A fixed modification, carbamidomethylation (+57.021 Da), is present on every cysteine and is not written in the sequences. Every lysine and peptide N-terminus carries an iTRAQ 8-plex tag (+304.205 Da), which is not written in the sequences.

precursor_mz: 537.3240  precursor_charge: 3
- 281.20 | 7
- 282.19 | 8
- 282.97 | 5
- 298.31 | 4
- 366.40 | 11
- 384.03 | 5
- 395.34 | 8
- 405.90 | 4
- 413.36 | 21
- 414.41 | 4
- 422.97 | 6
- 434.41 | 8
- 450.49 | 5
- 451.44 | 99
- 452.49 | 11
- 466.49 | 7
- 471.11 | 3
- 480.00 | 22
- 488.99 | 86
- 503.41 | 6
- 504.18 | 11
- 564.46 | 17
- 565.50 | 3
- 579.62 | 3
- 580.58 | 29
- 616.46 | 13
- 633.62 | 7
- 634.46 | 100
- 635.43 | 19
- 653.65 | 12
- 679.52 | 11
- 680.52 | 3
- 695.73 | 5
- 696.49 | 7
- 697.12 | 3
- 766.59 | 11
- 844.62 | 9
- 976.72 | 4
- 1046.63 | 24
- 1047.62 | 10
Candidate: ESIPLSDLK, probability 99%
PTMs: only the fixed ones
Intensity explained: 81%
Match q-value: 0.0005
Residues whose order the peaks leave open: E1-I3
Fragment matches: b4^2 = 366.40, y4^2 = 384.03, b5^2 = 422.97, b1 or y1-NH3 = 434.41, y1 = 451.44, y1 isotope = 452.49, b6^2 = 466.49, y6-H2O^2 = 480.00, y6^2 = 488.99, b2-H2O = 503.41, y2 = 564.46, y2 isotope = 565.50, b8^2 = 580.58, b3-H2O = 616.46, b3 = 634.46, b3 isotope = 635.43, y3 = 679.52, y3 isotope = 680.52, y4 = 766.59, b5 = 844.62, y6 = 976.72, b7 = 1046.63, b7 isotope = 1047.62

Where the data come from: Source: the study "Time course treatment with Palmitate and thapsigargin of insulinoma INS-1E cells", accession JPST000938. Organism: Rattus rattus. The sample: material: INS-1E insulinoma cells; strain: INS-1E. Proteolysis: trypsin. MS/MS on LTQ Orbitrap Velos, fragmentation by CID. Fragment m/z values are accurate only to about 0.5.